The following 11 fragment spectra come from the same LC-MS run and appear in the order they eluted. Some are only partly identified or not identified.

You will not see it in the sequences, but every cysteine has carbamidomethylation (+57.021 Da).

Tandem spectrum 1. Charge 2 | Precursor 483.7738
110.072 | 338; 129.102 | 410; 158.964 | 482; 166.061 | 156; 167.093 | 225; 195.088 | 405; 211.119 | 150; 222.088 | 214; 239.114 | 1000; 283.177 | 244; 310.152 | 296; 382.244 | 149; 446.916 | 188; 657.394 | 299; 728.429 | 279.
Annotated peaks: 110.072 (imm(H)) | 129.102 (y1-H2O) | 211.119 (a2) | 239.114 (b2) | 283.177 (int PGK) | 310.152 (b3) | 382.244 (int PGKV) | 657.394 (y6) | 728.429 (y7)
First choice: THAPGKVEK [0.70] or anything else [0.30]
Measured neutral mass: 965.533 Da

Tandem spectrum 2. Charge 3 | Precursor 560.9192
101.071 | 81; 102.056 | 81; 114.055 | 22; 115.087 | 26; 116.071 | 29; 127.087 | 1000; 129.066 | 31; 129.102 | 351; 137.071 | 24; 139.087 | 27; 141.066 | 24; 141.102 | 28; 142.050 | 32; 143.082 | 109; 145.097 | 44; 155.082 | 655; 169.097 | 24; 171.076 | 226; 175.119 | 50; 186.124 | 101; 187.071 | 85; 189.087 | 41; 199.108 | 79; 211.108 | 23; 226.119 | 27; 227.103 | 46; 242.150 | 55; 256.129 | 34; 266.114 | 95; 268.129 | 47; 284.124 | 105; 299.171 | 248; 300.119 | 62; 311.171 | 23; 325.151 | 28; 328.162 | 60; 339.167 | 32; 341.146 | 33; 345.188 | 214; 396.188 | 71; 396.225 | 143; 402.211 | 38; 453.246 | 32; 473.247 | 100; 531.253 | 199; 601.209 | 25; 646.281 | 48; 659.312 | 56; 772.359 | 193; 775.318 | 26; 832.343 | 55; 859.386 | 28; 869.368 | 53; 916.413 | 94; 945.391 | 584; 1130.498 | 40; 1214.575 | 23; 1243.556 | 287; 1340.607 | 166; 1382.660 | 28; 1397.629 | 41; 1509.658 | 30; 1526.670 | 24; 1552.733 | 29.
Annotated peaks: 102.056 (imm(E)) | 127.087 (a2) | 137.071 (b2-H2O) | 143.082 (int P(+15.99)G-CO) | 155.082 (b2) | 171.076 (int P(+15.99)G) | 175.119 (y1) | 186.124 (int GK) | 187.071 (int EG) | 199.108 (int PE-CO) | 211.108 (int PP(+15.99)) | 227.103 (int PE) | 242.150 (int KP(+15.99)) | 256.129 (a3) | 266.114 (b3-H2O) | 268.129 (int GPP(+15.99)) | 284.124 (b3) | 299.171 (int P(+15.99)GK) | 300.119 (int P(+15.99)GE) | 325.151 (int GPP(+15.99)G) | 328.162 (y3-NH3) | 341.146 (b4) | 345.188 (y3) | 396.225 (int PP(+15.99)GK) | 531.253 (y5) | 601.209 (int P(+15.99)GEDGE) | 646.281 (y6) | 775.318 (y7) | 832.343 (y8) | 945.391 (y9) | 1130.498 (y11) | 1243.556 (y12) | 1340.607 (y13) | 1397.629 (y14) | 1509.658 (y15-NH3) | 1526.670 (y15)
First choice: GPEGPP(+15.99)GKP(+15.99)GEDGEP(+15.99)GR [0.75] or anything else [0.25]
Measured neutral mass: 1679.736 Da

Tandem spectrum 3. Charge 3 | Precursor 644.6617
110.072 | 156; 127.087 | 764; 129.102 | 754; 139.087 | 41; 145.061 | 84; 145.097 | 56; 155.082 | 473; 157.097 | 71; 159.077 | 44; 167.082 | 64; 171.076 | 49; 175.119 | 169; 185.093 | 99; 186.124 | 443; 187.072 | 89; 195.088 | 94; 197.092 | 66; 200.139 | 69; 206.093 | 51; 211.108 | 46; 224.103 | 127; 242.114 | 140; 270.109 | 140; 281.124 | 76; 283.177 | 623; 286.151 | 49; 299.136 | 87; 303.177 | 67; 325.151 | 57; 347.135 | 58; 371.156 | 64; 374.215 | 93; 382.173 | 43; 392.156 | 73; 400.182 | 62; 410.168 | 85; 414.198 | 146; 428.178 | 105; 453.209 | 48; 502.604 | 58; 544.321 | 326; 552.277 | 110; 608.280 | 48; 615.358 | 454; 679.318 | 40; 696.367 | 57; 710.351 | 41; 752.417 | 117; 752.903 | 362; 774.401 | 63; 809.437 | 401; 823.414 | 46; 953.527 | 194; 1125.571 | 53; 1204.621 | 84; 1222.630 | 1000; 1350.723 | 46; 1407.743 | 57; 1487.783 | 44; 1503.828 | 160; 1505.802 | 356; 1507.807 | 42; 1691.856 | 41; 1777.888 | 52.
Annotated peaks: -
First choice: not identified
Measured neutral mass: 1930.963 Da

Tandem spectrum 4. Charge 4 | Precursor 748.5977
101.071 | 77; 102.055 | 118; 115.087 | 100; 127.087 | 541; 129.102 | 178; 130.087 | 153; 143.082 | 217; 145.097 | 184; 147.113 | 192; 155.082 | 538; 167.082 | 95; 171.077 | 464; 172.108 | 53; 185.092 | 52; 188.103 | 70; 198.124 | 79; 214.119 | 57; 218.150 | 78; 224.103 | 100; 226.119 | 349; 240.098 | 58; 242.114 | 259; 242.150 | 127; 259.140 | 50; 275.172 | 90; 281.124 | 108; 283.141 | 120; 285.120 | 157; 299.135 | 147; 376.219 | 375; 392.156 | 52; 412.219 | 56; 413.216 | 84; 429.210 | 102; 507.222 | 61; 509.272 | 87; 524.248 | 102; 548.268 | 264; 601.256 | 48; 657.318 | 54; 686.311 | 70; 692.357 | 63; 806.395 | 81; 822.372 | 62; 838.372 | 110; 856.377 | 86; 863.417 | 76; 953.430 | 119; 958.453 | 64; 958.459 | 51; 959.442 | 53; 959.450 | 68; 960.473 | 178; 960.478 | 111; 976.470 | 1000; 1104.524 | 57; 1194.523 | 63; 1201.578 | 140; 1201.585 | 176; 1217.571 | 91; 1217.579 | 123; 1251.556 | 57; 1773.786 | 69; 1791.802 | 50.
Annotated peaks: -
First choice: unknown
Measured neutral mass: 2990.362 Da

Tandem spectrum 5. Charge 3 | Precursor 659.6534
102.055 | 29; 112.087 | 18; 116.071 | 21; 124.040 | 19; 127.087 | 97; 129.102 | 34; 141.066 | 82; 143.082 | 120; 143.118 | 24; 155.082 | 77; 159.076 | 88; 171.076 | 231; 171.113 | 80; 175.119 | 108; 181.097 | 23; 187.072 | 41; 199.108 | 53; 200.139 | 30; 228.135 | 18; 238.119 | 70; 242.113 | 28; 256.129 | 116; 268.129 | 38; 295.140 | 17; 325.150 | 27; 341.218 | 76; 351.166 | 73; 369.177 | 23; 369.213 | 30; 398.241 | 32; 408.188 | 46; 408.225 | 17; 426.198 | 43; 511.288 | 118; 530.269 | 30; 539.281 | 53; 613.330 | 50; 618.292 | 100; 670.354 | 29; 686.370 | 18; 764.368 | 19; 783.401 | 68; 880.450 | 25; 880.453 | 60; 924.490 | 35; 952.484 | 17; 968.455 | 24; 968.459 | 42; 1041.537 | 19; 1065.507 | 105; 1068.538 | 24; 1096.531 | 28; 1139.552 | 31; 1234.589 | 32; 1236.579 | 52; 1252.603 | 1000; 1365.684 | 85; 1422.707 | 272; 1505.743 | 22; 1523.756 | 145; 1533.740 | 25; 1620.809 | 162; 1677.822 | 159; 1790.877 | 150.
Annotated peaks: 102.055 (imm(E)) | 112.087 (imm(R-NH3)) | 127.087 (int GP-CO) | 143.082 (int P(+15.99)G-CO) | 143.118 (int GL-CO) | 155.082 (int GP) | 159.076 (a2) | 171.076 (int P(+15.99)G) | 171.113 (int GL) | 175.119 (y1) | 181.097 (int PT-H2O) | 187.072 (b2) | 199.108 (int PT) | 238.119 (int GPT-H2O) | 242.113 (int P(+15.99)GA) | 256.129 (int GPT) | 268.129 (int P(+15.99)GP) | 325.150 (int GPP(+15.99)G) | 369.177 (int P(+15.99)GPT) | 369.213 (int PTGL) | 426.198 (int P(+15.99)GPTG) | 530.269 (y6) | 539.281 (int P(+15.99)GPTGL) | 618.292 (y13-NH3 2+) | 686.370 (y7) | 968.455 (y10-NH3) | 1065.507 (y11-NH3) | 1139.552 (y12) | 1234.589 (y13-H2O) | 1252.603 (y13) | 1365.684 (y14) | 1422.707 (y15) | 1505.743 (y16-H2O) | 1523.756 (y16) | 1620.809 (y17) | 1677.822 (y18) | 1790.877 (y19)
First choice: GEP(+15.99)GPTGLP(+15.99)GPP(+15.99)GERGGP(+15.99)GAR [0.70] or anything else [0.30]
Measured neutral mass: 1975.938 Da

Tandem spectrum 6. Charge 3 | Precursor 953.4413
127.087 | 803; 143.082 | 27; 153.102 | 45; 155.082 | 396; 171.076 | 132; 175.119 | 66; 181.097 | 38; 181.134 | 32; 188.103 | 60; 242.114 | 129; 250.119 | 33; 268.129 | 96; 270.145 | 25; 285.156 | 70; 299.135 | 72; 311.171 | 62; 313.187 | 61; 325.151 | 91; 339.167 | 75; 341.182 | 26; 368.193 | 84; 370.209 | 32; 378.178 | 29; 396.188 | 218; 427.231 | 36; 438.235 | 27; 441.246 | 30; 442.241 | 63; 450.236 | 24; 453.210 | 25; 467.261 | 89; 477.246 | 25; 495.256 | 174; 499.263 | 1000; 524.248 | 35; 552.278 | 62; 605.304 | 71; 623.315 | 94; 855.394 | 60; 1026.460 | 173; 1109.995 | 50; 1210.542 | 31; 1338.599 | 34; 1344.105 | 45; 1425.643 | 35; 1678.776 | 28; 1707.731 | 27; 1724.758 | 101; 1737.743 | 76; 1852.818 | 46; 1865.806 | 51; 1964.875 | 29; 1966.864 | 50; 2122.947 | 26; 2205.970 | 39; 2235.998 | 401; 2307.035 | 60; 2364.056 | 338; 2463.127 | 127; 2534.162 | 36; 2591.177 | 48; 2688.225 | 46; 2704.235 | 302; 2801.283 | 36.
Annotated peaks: 127.087 (a2) | 143.082 (int P(+15.99)G-CO) | 155.082 (b2) | 171.076 (int P(+15.99)G) | 175.119 (y1) | 242.114 (int P(+15.99)GA) | 250.119 (b3-H2O) | 268.129 (b3) | 270.145 (int P(+15.99)GV) | 285.156 (int GAVG) | 299.135 (y6-NH3 2+) | 325.151 (b4) | 339.167 (int PP(+15.99)GA) | 341.182 (int P(+15.99)GAV) | 368.193 (a5) | 378.178 (b5-H2O) | 396.188 (b5) | 438.235 (int PP(+15.99)GAV) | 442.241 (y4) | 467.261 (a6) | 477.246 (b6-H2O) | 495.256 (b6) | 499.263 (y5) | 552.278 (b7) | 605.304 (b8-H2O) | 623.315 (b8) | 855.394 (y9) | 1026.460 (y11) | 1109.995 (y24-NH3 2+) | 1344.105 (y30-NH3 2+) | 1425.643 (y15) | 1707.731 (y18-NH3) | 1724.758 (y18) | 1852.818 (y20) | 1966.864 (y21) | 2122.947 (y23) | 2235.998 (y24) | 2307.035 (y25) | 2364.056 (y26) | 2463.127 (y27) | 2534.162 (y28) | 2591.177 (y29) | 2704.235 (y30) | 2801.283 (y31)
First choice: GPP(+15.99)GAVGAP(+15.99)GVNGAP(+15.99)GEAGRDGNPGSDGPP(+15.99)GR [0.60] or GP(+15.99)PGAVGAP(+15.99)GVNGAP(+15.99)GEAGRDGNPGSDGPP(+15.99)GR [0.05] or anything else [0.35]
The site of the modification is ambiguous.
Measured neutral mass: 2857.302 Da

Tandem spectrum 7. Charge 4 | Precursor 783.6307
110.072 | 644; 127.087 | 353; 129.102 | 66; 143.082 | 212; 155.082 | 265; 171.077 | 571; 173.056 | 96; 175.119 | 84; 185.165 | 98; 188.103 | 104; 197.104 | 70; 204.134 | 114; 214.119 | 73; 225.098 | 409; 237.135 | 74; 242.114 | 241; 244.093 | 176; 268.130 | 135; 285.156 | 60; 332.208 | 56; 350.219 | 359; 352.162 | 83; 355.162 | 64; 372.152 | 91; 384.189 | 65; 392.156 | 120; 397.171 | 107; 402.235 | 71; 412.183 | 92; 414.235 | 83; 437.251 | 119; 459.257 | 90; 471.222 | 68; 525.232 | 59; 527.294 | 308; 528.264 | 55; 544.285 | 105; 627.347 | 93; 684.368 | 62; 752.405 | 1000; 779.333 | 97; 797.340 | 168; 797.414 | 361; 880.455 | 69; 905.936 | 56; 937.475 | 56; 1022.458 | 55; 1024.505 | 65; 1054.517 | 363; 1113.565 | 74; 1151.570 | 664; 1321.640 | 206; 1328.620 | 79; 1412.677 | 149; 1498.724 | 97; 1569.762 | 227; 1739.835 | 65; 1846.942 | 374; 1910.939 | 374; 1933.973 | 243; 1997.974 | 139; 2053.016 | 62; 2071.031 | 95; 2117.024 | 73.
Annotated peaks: -
First choice: unknown
Measured neutral mass: 3130.494 Da

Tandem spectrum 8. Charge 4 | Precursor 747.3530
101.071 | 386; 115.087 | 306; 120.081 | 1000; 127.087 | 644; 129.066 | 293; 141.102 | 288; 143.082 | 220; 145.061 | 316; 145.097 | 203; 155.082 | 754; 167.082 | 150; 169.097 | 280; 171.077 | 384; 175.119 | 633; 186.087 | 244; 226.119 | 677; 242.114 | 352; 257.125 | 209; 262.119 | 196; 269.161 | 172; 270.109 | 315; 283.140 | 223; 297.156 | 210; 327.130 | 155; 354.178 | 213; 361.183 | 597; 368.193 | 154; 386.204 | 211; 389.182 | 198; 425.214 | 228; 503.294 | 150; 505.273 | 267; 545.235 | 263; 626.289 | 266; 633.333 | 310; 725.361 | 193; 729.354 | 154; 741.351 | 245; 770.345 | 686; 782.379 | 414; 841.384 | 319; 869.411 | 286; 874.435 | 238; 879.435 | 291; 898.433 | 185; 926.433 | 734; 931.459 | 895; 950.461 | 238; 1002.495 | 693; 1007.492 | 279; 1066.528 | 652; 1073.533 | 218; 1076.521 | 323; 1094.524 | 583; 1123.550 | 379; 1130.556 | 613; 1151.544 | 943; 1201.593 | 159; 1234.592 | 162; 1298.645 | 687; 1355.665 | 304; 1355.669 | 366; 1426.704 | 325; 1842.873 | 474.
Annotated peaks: -
First choice: no confident match
Measured neutral mass: 2985.383 Da

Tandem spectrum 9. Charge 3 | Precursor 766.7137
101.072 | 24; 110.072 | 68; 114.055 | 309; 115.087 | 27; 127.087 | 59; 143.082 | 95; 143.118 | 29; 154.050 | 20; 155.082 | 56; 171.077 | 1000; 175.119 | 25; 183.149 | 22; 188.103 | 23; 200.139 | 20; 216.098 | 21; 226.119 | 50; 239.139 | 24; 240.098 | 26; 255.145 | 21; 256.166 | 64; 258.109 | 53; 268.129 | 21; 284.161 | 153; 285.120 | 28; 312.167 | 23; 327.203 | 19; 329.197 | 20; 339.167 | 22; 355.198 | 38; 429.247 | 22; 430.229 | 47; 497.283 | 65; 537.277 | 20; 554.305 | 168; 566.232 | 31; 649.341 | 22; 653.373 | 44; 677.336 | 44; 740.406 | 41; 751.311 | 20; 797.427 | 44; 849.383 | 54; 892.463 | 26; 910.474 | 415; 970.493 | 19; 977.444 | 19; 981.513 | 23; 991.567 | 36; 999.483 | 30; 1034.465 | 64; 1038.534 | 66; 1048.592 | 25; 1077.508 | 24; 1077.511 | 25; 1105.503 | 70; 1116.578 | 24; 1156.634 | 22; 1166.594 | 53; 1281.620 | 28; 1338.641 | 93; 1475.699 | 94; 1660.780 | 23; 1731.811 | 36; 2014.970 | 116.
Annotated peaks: -
First choice: unassigned
Measured neutral mass: 2297.119 Da

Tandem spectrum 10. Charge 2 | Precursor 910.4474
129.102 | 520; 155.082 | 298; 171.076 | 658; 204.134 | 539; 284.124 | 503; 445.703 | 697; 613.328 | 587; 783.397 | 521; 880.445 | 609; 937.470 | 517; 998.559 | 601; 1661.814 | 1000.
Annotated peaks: 129.102 (y1-H2O) | 155.082 (int GP) | 171.076 (int GP(+15.99)) | 204.134 (y2) | 284.124 (int GP(+15.99)P(+15.99)) | 613.328 (y7) | 783.397 (y9) | 880.445 (y10) | 937.470 (y11) | 1661.814 (y19)
First choice: TGP(+15.99)P(+15.99)GPSGISGPP(+15.99)GPP(+15.99)GAAGK [0.15] or TGPP(+15.99)GP(+15.99)SGISGPP(+15.99)GPP(+15.99)GAAGK [0.15] or anything else [0.70]
The site of the modification is ambiguous.
Measured neutral mass: 1818.880 Da

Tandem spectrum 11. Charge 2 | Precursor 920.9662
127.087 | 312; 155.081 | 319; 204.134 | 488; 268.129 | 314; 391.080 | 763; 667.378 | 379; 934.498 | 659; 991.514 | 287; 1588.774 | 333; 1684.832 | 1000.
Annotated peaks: 127.087 (int GP-CO) | 155.081 (int GP) | 204.134 (y2) | 268.129 (int GPP(+15.99)) | 667.378 (y7) | 934.498 (y10) | 991.514 (y11) | 1684.832 (y19)
First choice: VGPP(+15.99)GPSGNAGPP(+15.99)GPP(+15.99)GPVGK [0.30] or anything else [0.70]
Measured neutral mass: 1839.918 Da

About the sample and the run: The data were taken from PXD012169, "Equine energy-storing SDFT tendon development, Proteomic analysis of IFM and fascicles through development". Organism(s): Equus caballus. The study asks when and where functional adaptation happens in the energy-storing equine superficial digital flexor tendon during late development. Fascicles and interfascicular matrix were laser-captured from tendons of horses grouped by age, from foetus through non-weight-bearing newborns to 1–2 years, and analysed by label-free proteomics. Sample details: material: superficial digital flexor tendon fascicles; time: 0-1 month. The protease used was trypsin. Spectra from Q Exactive.